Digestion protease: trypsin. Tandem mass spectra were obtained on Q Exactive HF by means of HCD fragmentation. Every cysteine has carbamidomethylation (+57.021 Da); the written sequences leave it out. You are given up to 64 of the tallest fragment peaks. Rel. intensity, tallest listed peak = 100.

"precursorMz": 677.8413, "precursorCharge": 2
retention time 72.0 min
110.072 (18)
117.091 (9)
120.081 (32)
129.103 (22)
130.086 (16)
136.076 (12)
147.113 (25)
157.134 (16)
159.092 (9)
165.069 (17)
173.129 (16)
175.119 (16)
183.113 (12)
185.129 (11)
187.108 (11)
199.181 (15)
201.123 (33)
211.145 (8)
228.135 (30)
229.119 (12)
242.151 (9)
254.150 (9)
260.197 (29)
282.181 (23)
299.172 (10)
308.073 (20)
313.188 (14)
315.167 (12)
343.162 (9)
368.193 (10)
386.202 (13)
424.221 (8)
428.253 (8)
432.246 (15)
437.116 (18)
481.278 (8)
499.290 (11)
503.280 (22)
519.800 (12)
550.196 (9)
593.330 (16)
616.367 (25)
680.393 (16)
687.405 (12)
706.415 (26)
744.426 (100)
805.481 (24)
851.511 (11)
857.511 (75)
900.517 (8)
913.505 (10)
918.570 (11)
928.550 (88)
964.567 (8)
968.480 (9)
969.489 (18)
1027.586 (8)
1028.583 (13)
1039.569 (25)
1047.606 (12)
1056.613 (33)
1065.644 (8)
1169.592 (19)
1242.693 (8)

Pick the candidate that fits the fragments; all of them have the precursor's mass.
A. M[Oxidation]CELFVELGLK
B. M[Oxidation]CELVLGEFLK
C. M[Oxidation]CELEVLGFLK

B = M[Oxidation]CELVLGEFLK.

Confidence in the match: 99%
Marked peaks:
147.113 y1 +K
260.197 y2 +L
593.330 y5 +GEF
706.415 y6 +L
805.481 y7 +V
918.570 y8 +L
1047.606 y9 +E
308.073 b2 +M[Oxidation]C
437.116 b3 +E
550.196 b4 +L
129.103 y1-H2O
130.086 y1-NH3
120.081 immonium F
Probably mixed in: LSVQALGALAGDLK, 2+, precursor 678.40. Ions: b2 201.123, b4 428.253, y4 432.246, b5 499.290, y5 503.280, y6 616.367, y7 687.405, y8 744.426, y9 857.511, y10 928.550